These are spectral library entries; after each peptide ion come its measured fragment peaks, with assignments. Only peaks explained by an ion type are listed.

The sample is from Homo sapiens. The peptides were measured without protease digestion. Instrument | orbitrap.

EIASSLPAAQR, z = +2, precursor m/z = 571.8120
84.045 (I=2) imm E-H2O
86.097 (I=14) imm L/I
101.072 (I=1) imm Q
102.056 (I=3) a1
112.087 (I=1) imm R-NH3
141.065 (I=2) AS-H2O internal
159.077 (I=3) AS internal
169.097 (I=1) PA internal
173.129 (I=2) SL-CO internal
175.120 (I=11) y1
183.113 (I=1) SL-H2O internal
201.124 (I=2) SL internal
215.139 (I=48) a2
225.124 (I=6) b2-H2O
228.098 (I=3) ASS-H2O internal
243.134 (I=16) b2
246.109 (I=1) ASS internal
296.161 (I=17) b3-H2O
303.179 (I=1) y2
314.172 (I=3) b3
368.196 (I=1) PAAQ internal
374.215 (I=2) y3
383.193 (I=4) b4-H2O
445.253 (I=2) y4
470.224 (I=3) b5-H2O
525.280 (I=5) y5-NH3
542.306 (I=100) y5
655.390 (I=15) y6
742.423 (I=25) y7
811.449 (I=1) y8-H2O
829.453 (I=37) y8
882.476 (I=3) y9-H2O
900.490 (I=68) y9
Match probability: 99%

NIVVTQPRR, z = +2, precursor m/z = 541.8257
86.097 (I=2) imm L/I
175.120 (I=5) y1
200.140 (I=10) a2
228.135 (I=6) b2
327.203 (I=4) b3
556.329 (I=1) y4
640.355 (I=3) y5-NH3
657.378 (I=4) y5
739.422 (I=3) y6-NH3
756.447 (I=5) y6
838.491 (I=4) y7-NH3
855.516 (I=11) y7
908.533 (I=2) b8
968.597 (I=2) y8
1082.644 (I=100) parent
Match probability: 99%

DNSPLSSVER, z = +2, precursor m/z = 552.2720
84.045 (I=2) imm E-H2O
86.097 (I=15) imm L/I
88.040 (I=3) a1
102.056 (I=3) imm E
112.087 (I=3) imm R-NH3
157.097 (I=3) SP-CO internal
167.081 (I=2) SP-H2O internal
175.119 (I=16) y1
183.150 (I=8) PL-CO internal
185.092 (I=7) SP internal
187.108 (I=1) SV internal
201.124 (I=4) LS internal
202.082 (I=5) a2
211.144 (I=5) PL internal
212.067 (I=6) b2-H2O
213.051 (I=6) b2-NH3
229.119 (I=2) VE internal
230.078 (I=31) b2
280.167 (I=8) SPL-H2O internal
289.115 (I=3) a3
298.177 (I=2) SPL internal
299.099 (I=3) b3-H2O
300.083 (I=3) b3-NH3
304.163 (I=2) y2
317.110 (I=6) b3
397.136 (I=3) b4-NH3
403.229 (I=4) y3
490.263 (I=13) y4
577.295 (I=43) y5
672.373 (I=1) y6-H2O
690.380 (I=26) y6
787.433 (I=100) y7
874.461 (I=26) y8
Match probability: 99%

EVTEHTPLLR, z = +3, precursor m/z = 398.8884
84.044 (I=21) imm E-H2O
86.097 (I=36) imm L/I
102.056 (I=12) a1
110.072 (I=33) imm H
112.088 (I=2) imm R-NH3
158.093 (I=4) y1-NH3
175.119 (I=33) y1
201.123 (I=47) a2
203.103 (I=15) TE-CO internal
211.107 (I=13) b2-H2O
211.144 (I=2) PL internal
213.086 (I=2) TE-H2O internal
221.105 (I=5) HT-H2O internal
229.119 (I=3) b2
231.096 (I=3) TE internal
239.115 (I=17) HT internal
249.098 (I=9) EH-H2O internal
249.674 (I=9) y4^2
267.109 (I=11) EH internal
271.176 (I=2) y2-NH3
288.203 (I=22) y2
312.155 (I=5) b3-H2O
350.149 (I=10) TEH-H2O internal
368.157 (I=16) TEH internal
401.286 (I=9) y3
469.203 (I=9) TEHT internal
498.341 (I=98) y4
581.383 (I=4) y5-H2O
599.389 (I=45) y5
679.311 (I=3) b6-H2O
718.435 (I=100) y6-H2O
736.446 (I=76) y6
847.479 (I=21) y7-H2O
865.494 (I=4) y7
948.525 (I=42) y8-H2O
966.539 (I=47) y8
Match probability: 99%

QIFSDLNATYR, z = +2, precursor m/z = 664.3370
101.072 (I=3) a1
120.081 (I=51) imm F
136.076 (I=2) imm Y
175.119 (I=9) y1
207.114 (I=5) FS-CO internal
214.155 (I=48) a2
217.098 (I=1) FS-H2O internal
224.140 (I=16) b2-H2O
225.123 (I=2) b2-NH3
235.108 (I=2) FS internal
242.150 (I=11) b2
321.157 (I=1) y2-NH3
332.126 (I=5) FSD-H2O internal
338.182 (I=3) y2
350.135 (I=3) FSD internal
371.208 (I=3) b3-H2O
372.193 (I=7) b3-NH3
389.219 (I=1) b3
439.230 (I=8) y3
459.225 (I=1) b4-NH3
510.269 (I=8) y4
573.265 (I=5) b5-H2O
574.254 (I=2) b5-NH3
607.279 (I=1) y5-NH3
624.313 (I=25) y5
737.396 (I=32) y6
835.392 (I=1) y7-NH3
852.419 (I=25) y7
921.442 (I=1) y8-H2O
922.430 (I=2) y8-NH3
939.453 (I=51) y8
1068.509 (I=4) y9-H2O
1069.498 (I=3) y9-NH3
1086.524 (I=100) y9
1199.597 (I=2) y10
Match probability: 99%